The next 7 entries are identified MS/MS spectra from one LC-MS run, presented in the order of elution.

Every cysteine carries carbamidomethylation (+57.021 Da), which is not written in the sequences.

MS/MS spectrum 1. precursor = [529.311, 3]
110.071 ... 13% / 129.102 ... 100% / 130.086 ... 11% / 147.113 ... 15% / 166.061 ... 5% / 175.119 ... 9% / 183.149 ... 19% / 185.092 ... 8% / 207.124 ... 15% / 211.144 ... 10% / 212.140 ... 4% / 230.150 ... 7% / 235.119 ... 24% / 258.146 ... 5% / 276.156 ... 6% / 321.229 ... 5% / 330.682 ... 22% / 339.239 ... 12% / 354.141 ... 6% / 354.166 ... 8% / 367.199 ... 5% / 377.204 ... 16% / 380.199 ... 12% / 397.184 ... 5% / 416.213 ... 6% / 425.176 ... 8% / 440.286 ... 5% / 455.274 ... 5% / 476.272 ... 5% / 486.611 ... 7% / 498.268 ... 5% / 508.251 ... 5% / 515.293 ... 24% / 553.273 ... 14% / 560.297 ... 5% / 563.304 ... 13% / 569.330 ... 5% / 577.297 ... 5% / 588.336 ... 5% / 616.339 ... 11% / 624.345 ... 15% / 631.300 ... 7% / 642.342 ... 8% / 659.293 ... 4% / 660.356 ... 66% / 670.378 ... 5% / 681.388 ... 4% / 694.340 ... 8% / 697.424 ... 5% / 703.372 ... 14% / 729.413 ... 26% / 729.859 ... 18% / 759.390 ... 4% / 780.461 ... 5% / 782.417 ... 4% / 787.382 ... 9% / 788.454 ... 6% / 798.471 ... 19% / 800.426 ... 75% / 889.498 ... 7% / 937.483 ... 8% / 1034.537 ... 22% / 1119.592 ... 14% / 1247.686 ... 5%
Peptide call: KPIKTETKPSVTEK
Estimated confidence: 99%
Close rivals: n/a
Labelled peaks:
- y1-H2O, 129.102
- y6, 660.356
- y13 2+, 729.413
- y6 2+, 330.682
- b7, 798.471
- y3, 377.204
- y11 2+, 624.345
- y1, 147.113
- y10, 1119.592
- y5, 563.304
- b3, 339.239
- y1-NH3, 130.086
- y6-H2O, 642.342
- y13 3+, 486.611
- y8, 889.498
- y7, 788.454
- y2, 276.156
- y10 2+, 560.297
- int(PIKTE), 569.330
- y11, 1247.686
- int(PIKT), 440.286
- b7-H2O, 780.461
- int(PIKTET), 670.378
- y4, 476.272
- y2-H2O, 258.146
- b3-H2O, 321.229
- b6, 697.424
- b8-NH3 2+, 455.274
Probable second peptide in the scan: KATDHPHPSTPATAR [z=3] - y1 175.119, b4 416.213, y5 515.293, b5 553.273, y6 616.339, y7 703.372, b7 787.382, y8 800.426, y9 937.483, y10 1034.537

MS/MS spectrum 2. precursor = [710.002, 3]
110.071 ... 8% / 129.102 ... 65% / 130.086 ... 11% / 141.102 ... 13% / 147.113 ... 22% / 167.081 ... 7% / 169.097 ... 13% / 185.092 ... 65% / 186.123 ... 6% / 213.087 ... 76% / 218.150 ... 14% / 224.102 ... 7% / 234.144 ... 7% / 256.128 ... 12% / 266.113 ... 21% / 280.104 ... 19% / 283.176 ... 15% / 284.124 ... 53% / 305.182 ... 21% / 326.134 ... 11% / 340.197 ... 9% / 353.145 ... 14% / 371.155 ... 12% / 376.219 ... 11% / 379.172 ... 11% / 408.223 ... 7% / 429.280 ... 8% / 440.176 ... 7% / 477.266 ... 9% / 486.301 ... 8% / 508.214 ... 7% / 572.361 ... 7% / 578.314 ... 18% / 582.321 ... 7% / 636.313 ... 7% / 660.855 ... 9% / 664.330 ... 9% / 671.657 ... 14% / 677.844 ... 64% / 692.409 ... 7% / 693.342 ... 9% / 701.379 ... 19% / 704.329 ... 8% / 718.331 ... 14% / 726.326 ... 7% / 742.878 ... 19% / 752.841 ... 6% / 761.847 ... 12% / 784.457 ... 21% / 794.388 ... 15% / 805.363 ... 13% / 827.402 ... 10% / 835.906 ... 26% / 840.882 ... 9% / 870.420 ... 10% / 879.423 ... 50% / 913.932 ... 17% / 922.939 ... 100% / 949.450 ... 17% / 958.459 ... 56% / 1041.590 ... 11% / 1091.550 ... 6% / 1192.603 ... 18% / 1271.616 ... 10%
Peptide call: DPASSGEGRPVSGHTDTTASAK
Estimated confidence: 99%
Close rivals: n/a
Labelled peaks:
- y19 2+, 922.939
- b2, 213.087
- a2, 185.092
- y1-H2O, 129.102
- y20 2+, 958.459
- b3, 284.124
- y18 2+, 879.423
- y17 2+, 835.906
- y1, 147.113
- b3-H2O, 266.113
- y3, 305.182
- y15 2+, 742.878
- y6, 578.314
- y19-H2O 2+, 913.932
- y20-H2O 2+, 949.450
- y8, 794.388
- y2, 218.150
- b4-H2O, 353.145
- y21 3+, 671.657
- b15 2+, 718.331
- int(PA-CO), 141.102
- int(PA), 169.097
- b4, 371.155
- a3, 256.128
- y1-NH3, 130.086
- y4, 376.219
- y18-H2O 2+, 870.420
- y13, 1271.616
- y17-NH3 2+, 827.402
- y5, 477.266
- y7, 693.342
- imm. H, 110.071
- p-NH3 3+, 704.329
- y13 2+, 636.313
- b5-H2O, 440.176

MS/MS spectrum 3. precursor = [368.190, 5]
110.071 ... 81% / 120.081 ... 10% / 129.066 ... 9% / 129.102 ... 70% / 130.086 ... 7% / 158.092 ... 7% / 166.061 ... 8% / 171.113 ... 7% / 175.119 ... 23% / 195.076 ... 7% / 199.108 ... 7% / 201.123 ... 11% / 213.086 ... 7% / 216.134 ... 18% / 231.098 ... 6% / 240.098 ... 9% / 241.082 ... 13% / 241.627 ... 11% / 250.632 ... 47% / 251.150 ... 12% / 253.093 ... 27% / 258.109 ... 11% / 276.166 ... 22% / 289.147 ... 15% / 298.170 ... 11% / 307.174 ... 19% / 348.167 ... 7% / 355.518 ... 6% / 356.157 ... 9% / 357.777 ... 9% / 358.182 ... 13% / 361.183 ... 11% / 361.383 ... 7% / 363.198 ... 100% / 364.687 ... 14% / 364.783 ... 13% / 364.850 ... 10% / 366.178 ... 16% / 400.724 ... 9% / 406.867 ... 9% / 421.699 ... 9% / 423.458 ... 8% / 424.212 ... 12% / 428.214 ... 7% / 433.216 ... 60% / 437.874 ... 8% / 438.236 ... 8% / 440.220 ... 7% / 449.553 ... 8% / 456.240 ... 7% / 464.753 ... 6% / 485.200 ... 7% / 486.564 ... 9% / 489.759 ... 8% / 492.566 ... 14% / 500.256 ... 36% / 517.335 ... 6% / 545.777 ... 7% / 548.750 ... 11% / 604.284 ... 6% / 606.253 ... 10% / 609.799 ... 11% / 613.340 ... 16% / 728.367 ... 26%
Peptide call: KSKEEQELHDIHSTR
Estimated confidence: 99%
Close rivals: n/a
Labelled peaks:
- y3, 363.198
- imm. H, 110.071
- y7 2+, 433.216
- y4 2+, 250.632
- y4, 500.256
- int(HD), 253.093
- y6, 728.367
- y1, 175.119
- y2, 276.166
- y5 2+, 307.174
- b2, 216.134
- int(LHD), 366.178
- y5, 613.340
- y7 3+, 289.147
- y6 2+, 364.687
- p-NH3 5+, 364.783
- int(LH), 251.150
- y7-H2O 2+, 424.212
- y5-H2O 2+, 298.170
- int(EQ), 258.109
- y4-H2O 2+, 241.627
- y10-NH3 2+, 609.799
- b7-NH3 2+, 421.699
- int(EQ-H2O), 240.098
- y8 2+, 489.759
- b4-NH3, 456.240
- b2-NH3, 199.108
- y1-NH3, 158.092
- b10-NH3 2+, 604.284

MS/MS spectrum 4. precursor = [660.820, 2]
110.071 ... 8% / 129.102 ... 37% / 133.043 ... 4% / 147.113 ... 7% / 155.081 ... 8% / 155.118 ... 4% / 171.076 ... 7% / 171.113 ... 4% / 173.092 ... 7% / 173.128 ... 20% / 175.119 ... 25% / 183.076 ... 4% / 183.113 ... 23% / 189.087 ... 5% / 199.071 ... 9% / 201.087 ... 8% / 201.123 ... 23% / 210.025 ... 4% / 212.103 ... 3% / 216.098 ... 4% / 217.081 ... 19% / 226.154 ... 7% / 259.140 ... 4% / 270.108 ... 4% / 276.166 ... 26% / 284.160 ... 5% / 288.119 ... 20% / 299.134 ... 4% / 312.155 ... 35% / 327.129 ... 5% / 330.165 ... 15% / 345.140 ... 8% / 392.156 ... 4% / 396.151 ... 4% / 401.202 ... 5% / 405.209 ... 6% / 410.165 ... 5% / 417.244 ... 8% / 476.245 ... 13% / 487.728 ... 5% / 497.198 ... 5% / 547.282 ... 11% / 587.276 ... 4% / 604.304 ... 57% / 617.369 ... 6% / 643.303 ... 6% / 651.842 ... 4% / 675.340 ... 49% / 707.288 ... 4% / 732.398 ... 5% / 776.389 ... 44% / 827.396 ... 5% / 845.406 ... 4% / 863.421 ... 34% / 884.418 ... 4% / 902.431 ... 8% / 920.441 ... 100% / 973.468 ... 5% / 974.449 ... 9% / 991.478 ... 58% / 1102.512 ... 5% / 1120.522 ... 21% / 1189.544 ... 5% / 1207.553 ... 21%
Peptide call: LSEAGSTAGAAETR
Estimated confidence: 99%
Close rivals: n/a
Labelled peaks:
- y10, 920.441
- y11, 991.478
- y6, 604.304
- y7, 675.340
- y8, 776.389
- b3-H2O, 312.155
- y9, 863.421
- y2, 276.166
- y1, 175.119
- b2, 201.123
- b2-H2O, 183.113
- y12, 1120.522
- y13, 1207.553
- int(SEA), 288.119
- a2, 173.128
- int(SE), 217.081
- b3, 330.165
- y4, 476.245
- y5, 547.282
- y11-NH3, 974.449
- int(SE-H2O), 199.071
- y10-H2O, 902.431
- int(SEAG), 345.140
- int(TA-H2O), 155.081
- int(EA), 201.087
- int(TA), 173.092
- int(ST-H2O), 171.076
- y3, 405.209
- int(ST), 189.087
- y11-H2O, 973.468
- y13-H2O, 1189.544
- y11-NH3 2+, 487.728
- y12-H2O, 1102.512
- b4, 401.202
- int(SEA-H2O), 270.108
- int(EA-H2O), 183.076
- y2-NH3, 259.140
- int(AGS), 216.098
- b10, 845.406
- y6-NH3, 587.276

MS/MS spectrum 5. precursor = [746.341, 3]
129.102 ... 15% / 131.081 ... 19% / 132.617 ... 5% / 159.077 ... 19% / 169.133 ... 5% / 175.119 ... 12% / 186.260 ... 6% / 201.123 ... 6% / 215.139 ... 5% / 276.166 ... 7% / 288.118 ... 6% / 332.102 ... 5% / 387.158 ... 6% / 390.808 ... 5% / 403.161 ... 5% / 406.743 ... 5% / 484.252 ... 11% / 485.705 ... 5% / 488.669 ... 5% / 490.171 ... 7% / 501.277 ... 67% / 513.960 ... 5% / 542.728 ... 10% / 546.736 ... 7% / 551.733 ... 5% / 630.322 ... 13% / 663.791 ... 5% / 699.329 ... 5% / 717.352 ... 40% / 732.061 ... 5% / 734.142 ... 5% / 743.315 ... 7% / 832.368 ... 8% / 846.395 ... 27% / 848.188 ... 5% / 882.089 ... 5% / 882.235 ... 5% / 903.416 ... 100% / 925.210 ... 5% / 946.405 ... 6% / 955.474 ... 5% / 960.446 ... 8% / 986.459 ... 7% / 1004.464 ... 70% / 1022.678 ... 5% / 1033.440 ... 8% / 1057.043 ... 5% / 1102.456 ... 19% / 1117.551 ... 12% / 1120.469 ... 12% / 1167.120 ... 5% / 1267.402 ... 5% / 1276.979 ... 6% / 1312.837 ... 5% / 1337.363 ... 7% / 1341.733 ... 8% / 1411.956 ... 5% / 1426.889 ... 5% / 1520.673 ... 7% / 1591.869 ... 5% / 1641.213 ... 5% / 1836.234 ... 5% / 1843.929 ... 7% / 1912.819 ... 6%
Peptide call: SANGCKVDNSSLTGESEPQTR
Estimated confidence: 99%
Close rivals: n/a
Labelled peaks:
- y8, 903.416
- y9, 1004.464
- y4, 501.277
- y6, 717.352
- y7, 846.395
- b2, 159.077
- a2, 131.081
- b11-H2O, 1102.456
- y5, 630.322
- y10, 1117.551
- y1, 175.119
- b11, 1120.469
- y4-NH3, 484.252
- b8, 832.368
- b10, 1033.440
- y2, 276.166
- b15, 1520.673
- b5, 490.171
- y9-H2O, 986.459
- int(SL), 201.123
- b9, 946.405
- int(TGE), 288.118
- b11-H2O 2+, 551.733
- b7-H2O, 699.329
- int(NGC), 332.102
- int(LT), 215.139

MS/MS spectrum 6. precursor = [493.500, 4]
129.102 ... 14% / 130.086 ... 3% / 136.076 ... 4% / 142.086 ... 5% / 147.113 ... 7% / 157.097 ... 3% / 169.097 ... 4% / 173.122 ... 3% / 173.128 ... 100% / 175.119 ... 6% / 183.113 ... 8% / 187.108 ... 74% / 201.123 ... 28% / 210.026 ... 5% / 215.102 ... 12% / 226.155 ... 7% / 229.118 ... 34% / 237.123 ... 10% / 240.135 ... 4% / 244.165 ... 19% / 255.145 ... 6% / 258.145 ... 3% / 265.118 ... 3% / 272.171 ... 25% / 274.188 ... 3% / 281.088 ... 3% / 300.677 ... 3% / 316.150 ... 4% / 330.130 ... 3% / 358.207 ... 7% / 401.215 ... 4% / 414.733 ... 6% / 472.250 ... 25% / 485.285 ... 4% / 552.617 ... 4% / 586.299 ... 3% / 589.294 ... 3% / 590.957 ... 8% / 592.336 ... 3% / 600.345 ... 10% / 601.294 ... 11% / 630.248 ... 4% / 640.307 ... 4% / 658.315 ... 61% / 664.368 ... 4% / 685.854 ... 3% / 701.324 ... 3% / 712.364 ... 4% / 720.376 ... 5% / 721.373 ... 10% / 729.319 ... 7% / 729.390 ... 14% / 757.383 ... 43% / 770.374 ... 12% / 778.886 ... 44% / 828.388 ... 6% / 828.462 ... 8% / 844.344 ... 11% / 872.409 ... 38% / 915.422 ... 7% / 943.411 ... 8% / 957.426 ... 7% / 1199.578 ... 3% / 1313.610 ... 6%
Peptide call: SLDVDADRDGVVEKNNPK
Estimated confidence: 99%
Close rivals: n/a
Labelled peaks:
- a2, 173.128
- int(DV-CO), 187.108
- y14 2+, 778.886
- b8, 872.409
- int(LD), 229.118
- b2, 201.123
- y4, 472.250
- y2, 244.165
- y1-H2O, 129.102
- y6, 729.390
- int(DV), 215.102
- y14-NH3 2+, 770.374
- y13 2+, 721.373
- y5, 600.345
- y7, 828.462
- y16 3+, 590.957
- b2-H2O, 183.113
- y2-H2O, 226.155
- y3, 358.207
- y1, 147.113
- y7 2+, 414.733
- y6-NH3, 712.364
- b3, 316.150
- int(EK-H2O), 240.135
- y15 3+, 552.617
- int(GV), 157.097
- y1-NH3, 130.086
- y12 2+, 685.854
- int(EK), 258.145
- y5 2+, 300.677
- int(DVD), 330.130

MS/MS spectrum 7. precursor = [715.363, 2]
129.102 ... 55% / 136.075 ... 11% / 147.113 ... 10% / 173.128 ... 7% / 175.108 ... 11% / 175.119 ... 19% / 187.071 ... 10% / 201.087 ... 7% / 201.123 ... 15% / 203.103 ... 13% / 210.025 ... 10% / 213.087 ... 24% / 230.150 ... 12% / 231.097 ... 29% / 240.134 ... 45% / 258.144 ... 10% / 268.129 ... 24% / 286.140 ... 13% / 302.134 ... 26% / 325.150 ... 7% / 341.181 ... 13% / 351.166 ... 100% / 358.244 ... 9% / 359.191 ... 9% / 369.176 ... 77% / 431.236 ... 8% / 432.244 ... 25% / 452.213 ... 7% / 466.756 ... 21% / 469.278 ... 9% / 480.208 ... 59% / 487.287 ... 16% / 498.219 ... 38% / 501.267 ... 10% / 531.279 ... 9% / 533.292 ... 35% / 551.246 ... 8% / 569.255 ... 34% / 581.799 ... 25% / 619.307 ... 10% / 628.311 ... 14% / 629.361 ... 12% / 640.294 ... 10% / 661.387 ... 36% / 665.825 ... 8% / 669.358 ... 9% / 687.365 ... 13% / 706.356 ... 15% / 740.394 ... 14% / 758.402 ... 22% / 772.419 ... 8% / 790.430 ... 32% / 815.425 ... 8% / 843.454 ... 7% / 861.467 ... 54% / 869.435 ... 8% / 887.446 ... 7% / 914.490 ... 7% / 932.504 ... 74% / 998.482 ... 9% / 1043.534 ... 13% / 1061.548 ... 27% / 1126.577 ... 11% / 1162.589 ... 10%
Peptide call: [-17.0265]-QGVTEAAEKTKEGV
Estimated confidence: 99%
Close rivals: n/a
Labelled peaks:
- b4-H2O, 351.166
- b4, 369.176
- y9, 932.504
- b5-H2O, 480.208
- y8, 861.467
- a3, 240.134
- b5, 498.219
- y6, 661.387
- y5, 533.292
- b6, 569.255
- y7, 790.430
- int(TE), 231.097
- y10, 1061.548
- int(TEA), 302.134
- y4, 432.244
- y11 2+, 581.799
- b3, 268.129
- int(TE-H2O), 213.087
- y9 2+, 466.756
- int(EKTK), 487.287
- int(VT), 201.123
- p-H2O 2+, 706.356
- b12 2+, 628.311
- y10-H2O, 1043.534
- y3-H2O, 286.140
- a4, 341.181
- int(TE-CO), 203.103
- int(KT), 230.150
- y2, 175.108
- b11, 1126.577
- int(EG), 187.071
- b12-H2O 2+, 619.307
- y11, 1162.589
- int(EK), 258.144
- b7, 640.294
- b10, 998.482
- int(KTK), 358.244
- int(EKT), 359.191
- y10 2+, 531.279
- b6-H2O, 551.246
- y8 2+, 431.236
- y7-H2O, 772.419
- int(EA), 201.087
- int(VT-CO), 173.128
- y9-H2O, 914.490
- y8-H2O, 843.454

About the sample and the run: Sample species: Homo sapiens. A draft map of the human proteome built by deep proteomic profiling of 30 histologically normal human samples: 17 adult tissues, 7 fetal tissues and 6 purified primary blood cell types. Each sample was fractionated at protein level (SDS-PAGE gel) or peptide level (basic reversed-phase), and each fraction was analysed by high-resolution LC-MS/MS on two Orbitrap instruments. Conditions of this sample: clinical group: histologically normal; time: adult; material: frontal cortex; extract: basic reversed-phase peptide fractionation; method: basic reversed-phase fractionation, LTQ Orbitrap Elite; fraction: 05. Fragmented using HCD.